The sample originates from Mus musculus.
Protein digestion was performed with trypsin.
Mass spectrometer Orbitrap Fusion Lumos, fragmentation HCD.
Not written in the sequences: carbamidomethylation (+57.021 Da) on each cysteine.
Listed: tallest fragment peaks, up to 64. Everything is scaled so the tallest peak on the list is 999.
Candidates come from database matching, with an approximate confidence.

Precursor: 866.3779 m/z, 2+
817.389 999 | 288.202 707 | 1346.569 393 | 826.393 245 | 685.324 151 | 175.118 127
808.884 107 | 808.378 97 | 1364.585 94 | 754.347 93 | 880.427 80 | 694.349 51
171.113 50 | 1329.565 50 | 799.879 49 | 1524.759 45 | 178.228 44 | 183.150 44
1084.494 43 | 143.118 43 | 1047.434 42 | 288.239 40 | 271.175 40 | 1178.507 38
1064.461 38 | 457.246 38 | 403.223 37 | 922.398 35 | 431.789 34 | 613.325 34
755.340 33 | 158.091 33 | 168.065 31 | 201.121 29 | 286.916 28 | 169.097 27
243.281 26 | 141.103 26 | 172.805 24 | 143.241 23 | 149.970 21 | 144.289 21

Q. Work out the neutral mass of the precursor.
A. Computed: 1730.741 Da. Method: (m/z − 1.00728) × 2.

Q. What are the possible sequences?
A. GLERNDS[Phospho]WGSFDLR
Certainty: almost certain

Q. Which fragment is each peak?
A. 143.118: a2, 158.091: y1-NH3, 171.113: b2, 175.118: y1, 271.175: y2-NH3, 288.202: y2, 685.324: b6, 694.349: y6, 754.347: b7-H3PO4, 817.389: parent-H3PO4²⁺, 880.427: y7, 1047.434: y8, 1346.569: b12-H3PO4

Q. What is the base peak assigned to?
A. Ion: parent-H3PO4²⁺. m/z: 817.389. Corresponds to the whole peptide after loss of phosphoric acid.

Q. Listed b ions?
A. b2 and b6.

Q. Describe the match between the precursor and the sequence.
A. Computed m/z 866.3780, giving -0.1 ppm error.